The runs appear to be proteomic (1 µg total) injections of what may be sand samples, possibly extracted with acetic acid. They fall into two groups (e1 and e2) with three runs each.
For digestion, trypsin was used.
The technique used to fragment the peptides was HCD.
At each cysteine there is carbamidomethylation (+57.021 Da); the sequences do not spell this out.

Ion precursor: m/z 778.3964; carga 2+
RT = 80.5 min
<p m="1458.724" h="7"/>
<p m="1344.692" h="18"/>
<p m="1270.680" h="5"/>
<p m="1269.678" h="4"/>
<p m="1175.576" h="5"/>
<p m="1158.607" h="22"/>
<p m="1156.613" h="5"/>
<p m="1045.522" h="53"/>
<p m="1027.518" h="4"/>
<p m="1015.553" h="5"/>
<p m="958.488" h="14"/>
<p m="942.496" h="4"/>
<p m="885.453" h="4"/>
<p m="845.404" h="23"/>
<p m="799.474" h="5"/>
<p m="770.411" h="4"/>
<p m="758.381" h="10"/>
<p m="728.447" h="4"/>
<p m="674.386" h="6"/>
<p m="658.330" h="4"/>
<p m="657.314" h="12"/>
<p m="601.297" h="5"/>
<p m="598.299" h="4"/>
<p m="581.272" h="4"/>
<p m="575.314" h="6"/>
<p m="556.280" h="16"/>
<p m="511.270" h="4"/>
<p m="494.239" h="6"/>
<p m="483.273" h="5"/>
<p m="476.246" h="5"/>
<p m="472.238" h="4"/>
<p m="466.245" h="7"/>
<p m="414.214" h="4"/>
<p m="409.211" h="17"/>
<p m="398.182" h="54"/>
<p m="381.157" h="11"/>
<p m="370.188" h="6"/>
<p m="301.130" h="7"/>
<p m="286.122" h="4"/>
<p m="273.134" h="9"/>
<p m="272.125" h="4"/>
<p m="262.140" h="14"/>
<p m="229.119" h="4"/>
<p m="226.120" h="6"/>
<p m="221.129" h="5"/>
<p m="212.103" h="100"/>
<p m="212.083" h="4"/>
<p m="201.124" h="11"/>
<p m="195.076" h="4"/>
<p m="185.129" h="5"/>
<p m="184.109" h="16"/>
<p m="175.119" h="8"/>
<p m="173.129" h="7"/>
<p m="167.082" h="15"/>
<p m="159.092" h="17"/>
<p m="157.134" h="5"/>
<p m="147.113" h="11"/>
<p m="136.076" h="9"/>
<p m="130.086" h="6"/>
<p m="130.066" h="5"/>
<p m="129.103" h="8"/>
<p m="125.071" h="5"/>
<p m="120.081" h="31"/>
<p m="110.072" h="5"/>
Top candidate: PNWLSLSTTFFDK
Reliability: very high, 99%
Modified residues: none; Formula: C74H106N16O21; Explained intensity: 75%; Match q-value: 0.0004; Measured neutral mass: 1554.778 Da; Order not fixed by the main ion series: none
Peak assignments:
b2 212.103
b3 398.182
y9 1045.522
imm(F) 120.081
y7 845.404
y10 1158.607
y11 1344.692
y3 409.211
imm(W) 159.092
a2 184.109
y4 556.280
y8 958.488
y2 262.140
internal LS 201.124
b3-NH3 381.157
y1 147.113
y6 758.381
internal NW-CO 273.134
y1-H2O 129.103
y12 1458.724
internal NW 301.130
internal LS-CO 173.129
y1-NH3 130.086
a3 370.188
b4-NH3 494.239
a4 483.273
b5-NH3 581.272
internal NWL 414.214
y9-H2O 1027.518
b4 511.270
b5 598.299
b2-NH3 195.076